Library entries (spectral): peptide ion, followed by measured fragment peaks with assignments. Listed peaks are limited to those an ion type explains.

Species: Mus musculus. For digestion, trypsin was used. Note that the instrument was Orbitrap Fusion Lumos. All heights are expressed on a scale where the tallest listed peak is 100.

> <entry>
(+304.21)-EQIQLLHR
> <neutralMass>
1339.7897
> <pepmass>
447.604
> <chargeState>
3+
* x=562.3151 rel_int=100 label=b_2
* x=434.2569 rel_int=83 label=b_1
* x=175.1188 rel_int=76 label=y_1
* x=538.3453 rel_int=40 label=y_4
* x=110.0712 rel_int=35 label=immonium H
* x=666.4036 rel_int=32 label=y_5
* x=425.2622 rel_int=30 label=y_3
* x=305.2142 rel_int=26 label=intact tag
* x=649.3784 rel_int=22 label=y_5-NH3
* x=312.1776 rel_int=19 label=y_2
* x=534.3198 rel_int=17 label=a_2
* x=295.1512 rel_int=16 label=y_2-NH3
* x=675.3987 rel_int=13 label=b_3
* x=158.0922 rel_int=13 label=y_1-NH3
* x=406.2617 rel_int=13 label=a_1
* x=544.3038 rel_int=8 label=b_2-H2O
* x=251.1501 rel_int=8 label=int. LH
* x=112.0868 rel_int=7 label=immonium R-NH3
* x=647.4027 rel_int=7 label=a_3
* x=803.4557 rel_int=6 label=b_4
* x=779.4889 rel_int=5 label=y_6
* x=521.3192 rel_int=4 label=y_4-NH3
* x=408.2356 rel_int=4 label=y_3-NH3
* x=242.1494 rel_int=4 label=int. QI
Probability correct: 0.99

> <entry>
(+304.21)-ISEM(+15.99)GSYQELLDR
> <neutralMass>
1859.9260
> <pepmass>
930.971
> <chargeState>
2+
* x=175.1178 rel_int=100 label=y_1
* x=1379.6393 rel_int=68 label=y_12-CH4SO
* x=418.2975 rel_int=66 label=b_1
* x=305.2135 rel_int=42 label=intact tag
* x=390.3022 rel_int=38 label=a_1
* x=516.3124 rel_int=32 label=y_4
* x=1080.5271 rel_int=31 label=y_9
* x=1163.5632 rel_int=25 label=y_10-CH4SO
* x=136.0759 rel_int=20 label=immonium Y
* x=505.3294 rel_int=20 label=b_2
* x=634.3714 rel_int=17 label=b_3
* x=936.4781 rel_int=16 label=y_7
* x=606.3760 rel_int=15 label=a_3
* x=1024.5184 rel_int=15 label=b_7-CH4SO
* x=861.4620 rel_int=12 label=b_6-CH4SO
* x=1292.6160 rel_int=9 label=y_11-CH4SO
* x=273.1193 rel_int=9 label=y_2-NH3
* x=1281.6168 rel_int=9 label=b_9-CH4SO
* x=477.3338 rel_int=8 label=a_2
* x=403.2285 rel_int=7 label=y_3
* x=925.4533 rel_int=7 label=b_6
* x=290.1450 rel_int=7 label=y_2
* x=499.2850 rel_int=6 label=y_4-NH3
* x=386.2016 rel_int=6 label=y_3-NH3
Probability correct: 0.99

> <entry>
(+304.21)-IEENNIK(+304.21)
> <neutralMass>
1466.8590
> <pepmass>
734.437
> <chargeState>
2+
* x=451.3187 rel_int=100 label=y_1
* x=904.4686 rel_int=78 label=b_5
* x=418.2976 rel_int=71 label=b_1
* x=305.2133 rel_int=50 label=intact tag
* x=390.3026 rel_int=44 label=a_1
* x=547.3397 rel_int=43 label=b_2
* x=1017.5521 rel_int=40 label=b_6
* x=676.3829 rel_int=31 label=b_3
* x=1050.5709 rel_int=29 label=y_6
* x=790.4257 rel_int=29 label=b_4
* x=564.4031 rel_int=28 label=y_2
* x=792.4879 rel_int=24 label=y_4
* x=678.4465 rel_int=22 label=y_3
* x=921.5303 rel_int=22 label=y_5
* x=876.4719 rel_int=17 label=a_5
* x=989.5546 rel_int=16 label=a_6
* x=648.3864 rel_int=8 label=a_3
* x=519.3455 rel_int=7 label=a_2
* x=725.4347 rel_int=6 label=prec-H2O++
* x=775.4625 rel_int=6 label=y_4-NH3
* x=1032.5615 rel_int=5 label=y_6-H2O
* x=887.4401 rel_int=5 label=b_5-NH3
* x=487.1772 rel_int=5 label=int. EENN
* x=886.4593 rel_int=4 label=b_5-H2O
* x=762.4293 rel_int=3 label=a_4
Probability correct: 0.85
Next best: (+304.21)-LEENNLK(+304.21) (0.15)

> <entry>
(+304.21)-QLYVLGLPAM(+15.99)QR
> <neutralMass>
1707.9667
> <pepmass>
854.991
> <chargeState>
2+
* x=433.2720 rel_int=100 label=b_1
* x=546.3555 rel_int=61 label=b_2
* x=709.4185 rel_int=56 label=b_3
* x=808.4869 rel_int=50 label=b_4
* x=175.1180 rel_int=45 label=y_1
* x=305.2133 rel_int=39 label=intact tag
* x=554.3040 rel_int=36 label=y_5-CH4SO
* x=978.5932 rel_int=28 label=b_6
* x=724.4104 rel_int=25 label=y_7-CH4SO
* x=405.2771 rel_int=23 label=a_1
* x=822.9902 rel_int=23 label=prec-CH4SO++
* x=303.1763 rel_int=21 label=y_2
* x=1099.6260 rel_int=20 label=y_10-CH4SO
* x=1091.6746 rel_int=18 label=b_7
* x=1212.7050 rel_int=16 label=y_11-CH4SO
* x=681.4248 rel_int=15 label=a_3
* x=921.5698 rel_int=13 label=b_5
* x=518.3601 rel_int=9 label=a_2
* x=286.1499 rel_int=9 label=y_2-NH3
* x=618.3020 rel_int=9 label=y_5
* x=601.2734 rel_int=9 label=y_5-NH3
Probability correct: 0.99

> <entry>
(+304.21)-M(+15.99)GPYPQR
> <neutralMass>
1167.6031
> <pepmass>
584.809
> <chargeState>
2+
* x=383.2034 rel_int=100 label=y_3-NH3
* x=705.3873 rel_int=97 label=b_4-CH4SO
* x=175.1187 rel_int=91 label=y_1
* x=717.3660 rel_int=73 label=y_6
* x=769.3861 rel_int=47 label=b_4
* x=400.2297 rel_int=45 label=y_3
* x=305.2140 rel_int=27 label=intact tag
* x=509.2710 rel_int=26 label=b_2
* x=445.2723 rel_int=25 label=b_2-CH4SO
* x=741.3909 rel_int=20 label=a_4
* x=452.2495 rel_int=15 label=b_1
* x=286.1506 rel_int=14 label=y_2-NH3
* x=700.3423 rel_int=13 label=y_6-NH3
* x=158.0921 rel_int=12 label=y_1-NH3
* x=546.2638 rel_int=11 label=y_4-NH3
Probability correct: 0.95